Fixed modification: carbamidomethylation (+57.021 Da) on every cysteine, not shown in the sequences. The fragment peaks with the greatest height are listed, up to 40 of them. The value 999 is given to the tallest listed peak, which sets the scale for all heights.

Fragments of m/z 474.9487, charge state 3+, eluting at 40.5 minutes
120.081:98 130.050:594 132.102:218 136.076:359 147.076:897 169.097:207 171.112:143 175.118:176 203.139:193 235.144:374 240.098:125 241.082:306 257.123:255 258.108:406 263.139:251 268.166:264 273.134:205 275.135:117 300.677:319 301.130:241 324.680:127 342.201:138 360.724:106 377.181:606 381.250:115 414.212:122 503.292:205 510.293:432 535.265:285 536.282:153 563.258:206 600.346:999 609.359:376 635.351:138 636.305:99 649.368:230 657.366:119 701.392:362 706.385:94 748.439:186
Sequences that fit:
1) PAVLEVITPTQVR (near certain)
Elemental formula: C64H111N17O19
Monoisotopic mass: 1421.8242 Da
Precursor error: +0.0 ppm
Backbone bonds with an ion: 9 of 12
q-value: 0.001
Source protein: Ribosomal small subunit pseudouridine synthase A (rsuA, P0AA45)
Location: 163-175
Species: Escherichia coli
Stretches of unproven order: P1-A2, T10-V12
Marked peaks:
120.081 98 ?
130.050 594 ?
132.102 218 ?
136.076 359 ?
147.076 897 ?
169.097 207 b2
171.112 143 ?
175.118 176 y1
203.139 193 ?
235.144 374 ?
240.098 125 ?
241.082 306 ?
257.123 255 ?
258.108 406 ?
263.139 251 ?
268.166 264 b3
273.134 205 ?
275.135 117 ?
300.677 319 y5^2
301.130 241 ?
324.680 127 ?
342.201 138 int. VLE
360.724 106 ?
377.181 606 ?
381.250 115 b4
414.212 122 ?
503.292 205 y4
510.293 432 b5
535.265 285 ?
536.282 153 ?
563.258 206 ?
600.346 999 y5
609.359 376 b6
635.351 138 ?
636.305 99 ?
649.368 230 ?
657.366 119 ?
701.392 362 y6
706.385 94 ?
748.439 186 ?

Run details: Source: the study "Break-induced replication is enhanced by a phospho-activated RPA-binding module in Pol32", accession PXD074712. Species listed for the study: Escherichia coli and Saccharomyces cerevisiae. Sample details: material: recombinant Trx-Pol32 RBM (aa 248-264) fusion protein expressed in E. coli; treatment: in vitro kinase reaction with TAP-tagged Cdc5. The peptides result from digestion with trypsin. MS instrument: Orbitrap Exploris 480 | fragmentation: HCD.